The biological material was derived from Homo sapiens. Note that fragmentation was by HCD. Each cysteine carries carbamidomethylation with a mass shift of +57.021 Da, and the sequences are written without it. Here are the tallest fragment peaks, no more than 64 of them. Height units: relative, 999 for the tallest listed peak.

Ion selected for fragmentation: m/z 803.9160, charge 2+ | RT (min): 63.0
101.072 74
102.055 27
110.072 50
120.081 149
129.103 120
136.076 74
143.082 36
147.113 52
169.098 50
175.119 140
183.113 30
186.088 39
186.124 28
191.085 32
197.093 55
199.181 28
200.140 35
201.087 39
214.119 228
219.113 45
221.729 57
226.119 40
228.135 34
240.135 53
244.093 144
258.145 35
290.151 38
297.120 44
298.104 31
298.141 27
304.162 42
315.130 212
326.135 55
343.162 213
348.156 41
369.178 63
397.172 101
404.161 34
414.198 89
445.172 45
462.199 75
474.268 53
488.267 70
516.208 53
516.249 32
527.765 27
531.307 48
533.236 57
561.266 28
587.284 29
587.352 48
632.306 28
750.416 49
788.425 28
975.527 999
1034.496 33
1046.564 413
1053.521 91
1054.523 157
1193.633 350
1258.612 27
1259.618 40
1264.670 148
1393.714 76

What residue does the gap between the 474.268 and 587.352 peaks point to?
Gap: 113.084 | Match: leucine or isoleucine (L/I) | Residue mass: 113.084

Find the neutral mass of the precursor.
Take the m/z, subtract 1.00728, multiply what remains by 2, and you get 1605.817 Da.

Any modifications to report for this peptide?
No modification to report.

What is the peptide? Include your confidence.
VNEAFAPQYLAVER - very strong, 99%

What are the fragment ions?
175.119 -> y1, 304.162 -> y2, 474.268 -> y4, 587.352 -> y5, 750.416 -> y6, 975.527 -> y8, 488.267 -> y8^2+, 1046.564 -> y9, 1193.633 -> y10, 1264.670 -> y11, 1393.714 -> y12, 214.119 -> b2, 343.162 -> b3, 414.198 -> b4, 561.266 -> b5, 632.306 -> b6, 197.093 -> b2-NH3, 326.135 -> b3-NH3, 397.172 -> b4-NH3, 186.124 -> a2, 169.098 -> int. AP, 201.087 -> int. EA, 219.113 -> int. AF, 226.119 -> int. PQ, 244.093 -> int. NE, 290.151 -> int. AFA, 297.120 -> int. NEA-H2O, 315.130 -> int. NEA, 348.156 -> int. EAF, 462.199 -> int. NEAF, 101.072 -> Imm-Q, 102.055 -> Imm-E, 120.081 -> Imm-F, 136.076 -> Imm-Y

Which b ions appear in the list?
b2, b3, b4, b5 and b6.

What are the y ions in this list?
y1, y2, y4, y5, y6, y8, y9, y10, y11 and y12.

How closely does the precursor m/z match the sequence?
theoretical_mz=803.9148; error=+1.5 ppm.

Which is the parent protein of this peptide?
3-ketoacyl-CoA thiolase, mitochondrial (ACAA2, P42765), residues 319 to 332.